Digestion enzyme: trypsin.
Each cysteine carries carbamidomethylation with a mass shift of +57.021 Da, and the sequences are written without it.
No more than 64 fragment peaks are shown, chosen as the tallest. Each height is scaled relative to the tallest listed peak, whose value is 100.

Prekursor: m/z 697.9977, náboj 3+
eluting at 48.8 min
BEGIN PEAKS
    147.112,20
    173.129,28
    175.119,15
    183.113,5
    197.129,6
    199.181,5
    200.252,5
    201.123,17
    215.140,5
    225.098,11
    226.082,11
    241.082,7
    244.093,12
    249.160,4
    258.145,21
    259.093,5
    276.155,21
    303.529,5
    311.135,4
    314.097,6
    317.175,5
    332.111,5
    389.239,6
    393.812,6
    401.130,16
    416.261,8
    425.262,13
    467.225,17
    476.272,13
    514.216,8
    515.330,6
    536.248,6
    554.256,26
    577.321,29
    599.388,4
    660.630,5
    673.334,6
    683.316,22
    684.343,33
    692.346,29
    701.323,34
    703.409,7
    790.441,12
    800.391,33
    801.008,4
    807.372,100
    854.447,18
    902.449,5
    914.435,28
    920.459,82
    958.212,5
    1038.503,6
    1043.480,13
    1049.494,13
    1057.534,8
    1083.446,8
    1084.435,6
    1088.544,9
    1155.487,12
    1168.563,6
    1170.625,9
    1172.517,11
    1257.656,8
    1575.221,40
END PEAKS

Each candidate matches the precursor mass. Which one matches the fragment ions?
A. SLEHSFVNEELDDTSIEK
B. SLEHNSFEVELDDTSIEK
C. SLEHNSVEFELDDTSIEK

A fits best. Totals of matched b and y ions: 17 for A, 13 for B and 13 for C.

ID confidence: near certain
Matched peaks:
mz,ion
147.112,y1
173.129,a2
183.113,b2-H2O
201.123,b2
225.098,int. HS
226.082,int. NE-H2O
241.082,int. EE-H2O
244.093,int. NE
258.145,y2-H2O
259.093,int. EE
276.155,y2
314.097,int. DDT-H2O
332.111,int. DDT
389.239,y3
467.225,b4
476.272,y4
536.248,b5-H2O
554.256,b5
577.321,y5
673.334,a6
683.316,b6-H2O
692.346,y6
701.323,b6
800.391,b7
807.372,y7
902.449,y8-H2O
914.435,b8
920.459,y8
1043.480,b9
1049.494,y9
1155.487,b10-NH3
1172.517,b10